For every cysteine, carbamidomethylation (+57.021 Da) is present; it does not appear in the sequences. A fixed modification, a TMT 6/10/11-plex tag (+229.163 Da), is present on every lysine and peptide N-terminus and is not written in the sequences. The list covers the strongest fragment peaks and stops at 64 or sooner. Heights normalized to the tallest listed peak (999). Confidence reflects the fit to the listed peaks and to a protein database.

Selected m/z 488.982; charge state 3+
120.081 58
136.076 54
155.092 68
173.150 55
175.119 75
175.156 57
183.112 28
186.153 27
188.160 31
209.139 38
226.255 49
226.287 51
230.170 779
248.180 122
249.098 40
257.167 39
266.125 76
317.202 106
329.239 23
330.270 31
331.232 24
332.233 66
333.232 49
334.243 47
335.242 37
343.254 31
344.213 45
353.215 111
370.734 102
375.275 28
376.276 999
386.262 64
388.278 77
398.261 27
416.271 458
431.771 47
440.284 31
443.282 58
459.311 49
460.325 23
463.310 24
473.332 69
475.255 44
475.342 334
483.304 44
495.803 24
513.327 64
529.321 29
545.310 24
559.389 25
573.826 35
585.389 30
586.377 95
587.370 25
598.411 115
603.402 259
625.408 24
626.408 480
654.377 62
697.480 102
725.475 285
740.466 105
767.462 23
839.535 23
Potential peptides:
1. SVPLVHQVK (confidence 99%)
PTMs: only the fixed ones | Formula: C62[13C]8H119N15[15N]2O16 | Backbone bonds with an ion: 8 of 8 | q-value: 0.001 | Protein: Zinc finger protein 592 (ZNF592, Q92610) | Observed mass: 1463.924 Da | Cleavage: one end was not made by the enzyme
Fragment ions: y1+ = 376.28; y2+ = 475.34; y3+ = 603.40; y4+ = 740.47; y4++ = 370.73; y5+ = 839.54; b1+ = 317.20; b2+ = 416.27; b3+ = 513.33; b4+ = 626.41; b5+ = 725.48; b6++ = 431.77; b7++ = 495.80; y3-H2O+ = 585.39; y3-NH3+ = 586.38; b2-H2O+ = 398.26; a2+ = 388.28; a4+ = 598.41; a5+ = 697.48; prec-NH3+++ = 483.30; int HQ = 266.13; tag ion = 230.17

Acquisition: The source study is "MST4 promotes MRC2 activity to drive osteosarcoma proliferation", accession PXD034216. The sample was sourced from Homo sapiens. Experimental condition: strain: SaOS-2; material: osteosarcoma cells; tmt mix: MST4 overexpression and empty vector control, three replicates each. Proteins were digested with trypsin. Instrument = Orbitrap Fusion; fragmentation = HCD.